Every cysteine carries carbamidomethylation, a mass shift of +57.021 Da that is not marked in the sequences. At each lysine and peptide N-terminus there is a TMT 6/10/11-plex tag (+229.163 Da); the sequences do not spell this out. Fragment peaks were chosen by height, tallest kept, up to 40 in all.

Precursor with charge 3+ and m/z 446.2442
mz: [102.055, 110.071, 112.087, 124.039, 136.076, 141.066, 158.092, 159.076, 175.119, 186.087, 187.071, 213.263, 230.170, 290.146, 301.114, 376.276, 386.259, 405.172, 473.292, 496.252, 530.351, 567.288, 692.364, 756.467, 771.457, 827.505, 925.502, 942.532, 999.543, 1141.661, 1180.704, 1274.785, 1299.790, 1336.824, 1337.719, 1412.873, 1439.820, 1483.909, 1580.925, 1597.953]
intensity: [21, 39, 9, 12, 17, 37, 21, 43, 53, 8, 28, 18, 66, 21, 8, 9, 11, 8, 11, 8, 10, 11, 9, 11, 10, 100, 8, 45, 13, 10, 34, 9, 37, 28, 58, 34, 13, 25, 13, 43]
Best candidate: RPGTEAASYR
Certainty: 90%
Precursor mass error: +0.7 ppm | Matched intensity: 23% | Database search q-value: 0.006 | Protein match: Centrosomal protein of 170 kDa protein B (CEP170B, Q9Y4F5) | Location: 154-163 | Species: Homo sapiens | Neutral mass: 1335.711 Da
Peak assignments: 102.06 imm E, 112.09 imm R-NH3, 136.08 imm Y, 158.09 y1-NH3, 175.12 y1, 230.17 intact tag, 496.25 y4, 567.29 y5, 999.54 b8

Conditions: The sample material stems from Homo sapiens. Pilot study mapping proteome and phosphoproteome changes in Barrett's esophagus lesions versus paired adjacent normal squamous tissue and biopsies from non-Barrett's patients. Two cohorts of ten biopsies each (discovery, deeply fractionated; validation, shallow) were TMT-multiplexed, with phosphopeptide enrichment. Sample conditions: material: esophageal biopsy; multiplexed: Barrett's esophagus, paired adjacent normal and non-Barrett's control biopsies. Digestion of the proteins employed trypsin. MS used: Q Exactive HF-X. Fragment peaks have been charge-reduced to 1+ wherever their charge could be determined.